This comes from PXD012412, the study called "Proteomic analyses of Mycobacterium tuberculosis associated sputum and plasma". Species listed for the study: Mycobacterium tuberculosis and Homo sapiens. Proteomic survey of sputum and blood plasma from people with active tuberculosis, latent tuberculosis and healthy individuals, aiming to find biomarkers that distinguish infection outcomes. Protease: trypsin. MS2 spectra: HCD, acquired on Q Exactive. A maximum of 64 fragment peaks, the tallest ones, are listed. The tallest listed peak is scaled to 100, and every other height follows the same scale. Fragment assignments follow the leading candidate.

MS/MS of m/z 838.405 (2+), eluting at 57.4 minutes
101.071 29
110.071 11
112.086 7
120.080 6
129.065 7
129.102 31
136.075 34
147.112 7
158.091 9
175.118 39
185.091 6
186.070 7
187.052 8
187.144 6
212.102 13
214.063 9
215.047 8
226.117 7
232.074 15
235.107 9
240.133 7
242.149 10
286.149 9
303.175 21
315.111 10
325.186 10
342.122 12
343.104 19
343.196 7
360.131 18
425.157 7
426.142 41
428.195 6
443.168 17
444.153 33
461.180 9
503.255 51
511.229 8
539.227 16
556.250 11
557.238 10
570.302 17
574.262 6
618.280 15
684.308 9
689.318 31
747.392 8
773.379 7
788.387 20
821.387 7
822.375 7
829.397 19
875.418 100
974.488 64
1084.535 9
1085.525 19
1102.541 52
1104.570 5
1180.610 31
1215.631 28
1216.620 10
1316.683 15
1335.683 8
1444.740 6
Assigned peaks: y1 +R at 175.118 | y2 +Q at 303.175 | y4 +AE at 503.255 | y5 +D at 618.280 | y6 +A at 689.318 | y7 +V at 788.387 | y8 +S at 875.418 | y9 +V at 974.488 | y10 +Q at 1102.541 | y11 +L at 1215.631 | y12 +T at 1316.683 | y13 +Q at 1444.740 | b2 +QC at 232.074 | b3 +Q at 360.131 | b4 +T at 461.180 | b5 +L at 574.262 | y1-NH3 at 158.091 | y2-NH3 at 286.149 | y10-H2O at 1084.535 | y10-NH3 at 1085.525 | b2-H2O at 214.063 | b2-NH3 at 215.047 | b3-H2O at 342.122 | b3-NH3 at 343.104 | b4-H2O at 443.168 | b4-NH3 at 444.153 | b5-H2O at 556.250 | b5-NH3 at 557.238 | b6-H2O at 684.308 | a1 at 101.071 | parent-H2O^2 at 829.397 | internal LQ at 242.149 | internal QTL-H2O at 325.186 | internal QTL at 343.196 | imm(R-NH3) at 112.086
Possible sequences:
1. QCQTLQVSVADAEQR - firm
Modified residues: none; Calculated mass: 1674.7995 Da; Intensity explained: 68%; From protein: Keratin, type II cytoskeletal 4 (KRT4, P19013); Protein positions: 375-389; Species: Homo sapiens; Precursor neutral mass: 1674.795 Da